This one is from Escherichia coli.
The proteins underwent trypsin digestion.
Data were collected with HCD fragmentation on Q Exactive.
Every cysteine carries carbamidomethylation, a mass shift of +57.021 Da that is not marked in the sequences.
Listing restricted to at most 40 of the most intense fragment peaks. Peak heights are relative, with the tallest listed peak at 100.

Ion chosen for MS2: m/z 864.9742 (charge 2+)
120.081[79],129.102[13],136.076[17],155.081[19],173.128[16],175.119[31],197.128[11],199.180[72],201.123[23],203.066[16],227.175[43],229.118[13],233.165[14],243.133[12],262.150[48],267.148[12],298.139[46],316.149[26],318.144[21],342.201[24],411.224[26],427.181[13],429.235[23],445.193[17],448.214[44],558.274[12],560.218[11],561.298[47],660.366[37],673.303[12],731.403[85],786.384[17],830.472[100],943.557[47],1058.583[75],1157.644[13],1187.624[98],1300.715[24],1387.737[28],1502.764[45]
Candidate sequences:
#1 LLDSLEDIVAVLGESR 99%
Modified residues: none | Formula: C75H129N19O27 | Monoisotopic mass: 1727.9305 Da | Precursor error: +1.9 ppm | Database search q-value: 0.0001
Peaks accounted for: int SL-CO = 173.13, y1 = 175.12, a2 = 199.18, int SL = 201.12, int DS = 203.07, b2 = 227.18, int LD = 229.12, int LE = 243.13, y2 = 262.15, int LDS-H2O = 298.14, int LDS = 316.15, b3 = 342.20, b4-H2O = 411.22, b4 = 429.24, int DSLE = 445.19, y4 = 448.21, y5 = 561.30, y6 = 660.37, y7 = 731.40, b7 = 786.38, y8 = 830.47, y9 = 943.56, y10 = 1058.58, y11 = 1187.62, y12 = 1300.72, y13 = 1387.74, y14 = 1502.76